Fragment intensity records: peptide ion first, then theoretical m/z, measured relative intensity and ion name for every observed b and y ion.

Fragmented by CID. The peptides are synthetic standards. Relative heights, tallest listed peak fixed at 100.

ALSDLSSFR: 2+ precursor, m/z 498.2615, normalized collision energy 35
175.119;3 y1, 185.128;20 b2, 272.160;5 b3
305.171;3 y5 2+, 322.187;6 y2, 362.685;1 y6 2+
387.187;12 b4, 406.201;7 y7 2+, 409.219;18 y3
462.743;5 y8 2+, 587.304;9 b6, 609.336;13 y5
674.336;2 b7, 724.362;12 y6, 811.394;100 y7
821.404;2 b8, 924.479;1 y8

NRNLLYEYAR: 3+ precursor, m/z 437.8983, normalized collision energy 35
136.079;4 b2 2+, 175.119;4 y1, 205.113;1 y3 2+
246.156;6 y2, 249.643;5 b4 2+, 269.635;5 y4 2+
271.151;1 b2, 306.185;62 b5 2+, 351.166;100 y5 2+
385.194;3 b3, 387.716;43 b6 2+, 407.708;4 y6 2+
409.219;49 y3, 452.238;25 b7 2+, 464.250;1 y7 2+
498.278;47 b4, 521.272;1 y8 2+, 538.262;42 y4
569.288;4 b9 2+, 599.322;11 y9 2+, 611.362;51 b5
701.325;85 y5, 774.426;4 b6, 814.409;1 y6
903.468;1 b7

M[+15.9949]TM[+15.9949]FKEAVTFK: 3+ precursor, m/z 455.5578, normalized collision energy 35
147.113;6 y1, 198.118;4 y3 2+, 247.652;16 y4 2+
249.090;11 b2, 283.171;7 y5 2+, 294.181;17 y2
336.148;8 b5 2+, 347.692;12 y6 2+, 395.229;100 y3
396.126;33 b3, 400.669;59 b6 2+, 411.740;17 y7 2+
436.188;26 b7 2+, 485.274;43 y8 2+, 485.722;43 b8 2+
494.297;57 y4, 536.246;8 b9 2+, 543.194;12 b4
558.792;94 y9 2+, 565.334;34 y5, 609.315;58 y10 2+
609.780;58 b10 2+, 671.289;6 b5, 694.377;27 y6
800.332;3 b6, 871.369;4 b7, 970.437;1 b8
1071.485;1 b9

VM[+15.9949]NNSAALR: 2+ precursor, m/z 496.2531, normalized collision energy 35
175.119;11 y1, 247.111;21 b2, 259.158;1 y5 2+
288.203;14 y2, 316.180;3 y6 2+, 359.240;15 y3
361.154;5 b3, 430.277;20 y4, 446.719;38 y8 2+
475.197;17 b4, 517.309;19 y5, 562.229;6 b5
631.352;16 y6, 633.266;5 b6, 704.303;10 b7
745.395;100 y7, 817.387;6 b8, 892.431;3 y8

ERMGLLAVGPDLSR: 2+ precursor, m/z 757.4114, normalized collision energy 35
262.151;2 y2, 286.151;5 b2, 372.206;1 y7 2+
375.235;55 y3, 386.213;1 b7 2+, 417.191;2 b3
464.258;1 b9 2+, 464.267;1 y9 2+, 474.213;3 b4
490.262;2 y4, 549.319;1 y11 2+, 570.298;6 b11 2+
587.297;9 b5, 587.315;9 y5, 644.336;31 y6
670.356;2 b13 2+, 692.890;100 y13 2+, 700.381;10 b6
743.405;18 y7, 771.418;9 b7, 814.442;23 y8
870.487;19 b8, 927.508;22 b9, 927.526;22 y9
1024.561;2 b10, 1040.610;3 y10, 1097.631;8 y11
1139.588;81 b11, 1228.672;18 y12, 1252.672;3 b12
1339.704;8 b13, 1384.773;1 y13

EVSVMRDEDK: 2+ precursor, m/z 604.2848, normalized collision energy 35
229.118;6 b2, 262.140;60 y2, 316.150;3 b3
331.659;1 y5 2+, 391.182;27 y3, 397.179;13 y6 2+
415.219;2 b4, 446.713;8 y7 2+, 490.229;86 y8 2+
506.209;9 y4, 539.763;70 y9 2+, 546.259;4 b5
662.310;17 y5, 702.360;10 b6, 793.351;43 y6
817.387;77 b7, 892.419;17 y7, 946.430;100 b8
979.451;73 y8, 1061.457;69 b9, 1078.520;2 y9

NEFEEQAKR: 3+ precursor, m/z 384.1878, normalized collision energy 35
152.111;1 y2 2+, 175.119;1 y1, 187.629;1 y3 2+
244.093;17 b2, 251.658;2 y4 2+, 303.214;1 y2
316.180;10 y5 2+, 374.251;2 y3, 380.701;1 y6 2+
391.161;1 b3, 454.235;100 y7 2+, 502.310;1 y4
518.757;10 y8 2+, 520.204;2 b4, 631.352;1 y5
649.246;1 b5, 760.395;1 y6, 777.305;1 b6
848.342;1 b7

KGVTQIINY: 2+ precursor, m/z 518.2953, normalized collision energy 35
182.081;20 y1, 186.124;1 b2, 193.624;1 b4 2+
285.192;3 b3, 296.124;59 y2, 314.195;1 b6 2+
370.737;10 b7 2+, 386.240;4 b4, 409.208;14 y3
427.758;22 b8 2+, 514.298;1 b5, 522.292;1 y4
627.382;31 b6, 650.351;3 y5, 740.466;100 b7
751.398;2 y6, 850.467;1 y7, 854.509;58 b8
907.488;1 y8

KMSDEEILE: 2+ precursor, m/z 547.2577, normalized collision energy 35
260.143;1 b2, 261.145;31 y2, 296.126;1 b5 2+
347.175;1 b3, 374.229;4 y3, 417.189;5 b7 2+
462.202;2 b4, 473.731;28 b8 2+, 503.271;4 y4
591.244;5 b5, 632.314;1 y5, 720.287;10 b6
747.341;3 y6, 833.371;79 b7, 834.373;31 y7
946.455;100 b8, 965.413;1 y8

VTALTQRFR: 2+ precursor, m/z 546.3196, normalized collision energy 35
175.119;56 y1, 201.123;31 b2, 272.160;27 b3
303.677;4 y4 2+, 322.187;74 y2, 354.201;24 y5 2+
385.245;20 b4, 410.743;30 y6 2+, 446.262;75 y7 2+
459.264;9 b8 2+, 478.288;13 y3, 486.292;16 b5
496.785;87 y8 2+, 606.347;26 y4, 614.351;8 b6
707.395;51 y5, 770.452;86 b7, 820.479;18 y6
891.516;27 y7, 917.520;100 b8, 992.564;4 y8